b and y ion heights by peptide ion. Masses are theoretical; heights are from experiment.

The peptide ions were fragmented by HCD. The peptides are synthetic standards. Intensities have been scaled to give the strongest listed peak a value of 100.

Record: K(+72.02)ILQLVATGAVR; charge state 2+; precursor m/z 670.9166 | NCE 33
{175.119, 10} y1
{274.187, 1} y2
{314.207, 35} b2
{345.224, 1} y3
{402.246, 8} y4
{427.292, 16} b3
{503.294, 10} y5
{555.350, 7} b4
{574.331, 31} y6
{668.434, 4} b5
{673.399, 44} y7
{767.503, 1} b6
{786.483, 49} y8
{914.542, 49} y9
{1027.626, 100} y10
{1140.710, 10} y11

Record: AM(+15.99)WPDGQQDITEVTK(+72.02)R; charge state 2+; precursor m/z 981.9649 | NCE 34
{175.119, 32} y1
{219.080, 61} b2
{375.235, 8} y2
{405.159, 13} b3
{476.283, 26} y3
{575.351, 18} y4
{674.260, 3} b6
{704.394, 18} y5
{779.889, 40} y13²⁺
{805.441, 45} y6
{872.929, 23} y14²⁺
{918.525, 34} y7
{1033.552, 38} y8
{1161.611, 39} y9
{1289.670, 8} y10
{1346.691, 49} y11
{1461.718, 24} y12
{1558.771, 100} y13
{1744.850, 7} y14

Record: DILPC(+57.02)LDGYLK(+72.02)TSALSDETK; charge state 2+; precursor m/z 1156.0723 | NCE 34
{147.113, 24} y1
{229.118, 100} b2
{248.160, 33} y2
{342.202, 9} b3
{377.203, 18} y3
{492.230, 21} y4
{579.262, 78} y5
{692.346, 40} y6
{763.383, 34} y7
{850.415, 70} y8
{951.463, 89} y9
{1151.579, 67} y10
{1264.663, 55} y11
{1427.726, 15} y12
{1484.748, 37} y13
{1599.775, 38} y14
{1712.859, 13} y15

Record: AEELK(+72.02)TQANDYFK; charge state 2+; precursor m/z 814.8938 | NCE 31
{147.113, 47} y1
{201.087, 100} b2
{294.181, 18} y2
{330.130, 55} b3
{372.692, 8} b6²⁺
{436.722, 1} b7²⁺
{457.245, 22} y3
{472.240, 3} b8²⁺
{572.271, 12} y4
{593.791, 10} y9²⁺
{643.330, 3} b5
{686.314, 34} y5
{714.854, 1} y11²⁺
{744.377, 5} b6
{872.436, 10} b7
{885.410, 12} y7
{986.458, 69} y8
{1057.516, 1} b9
{1186.574, 17} y9
{1299.658, 7} y10
{1428.701, 3} y11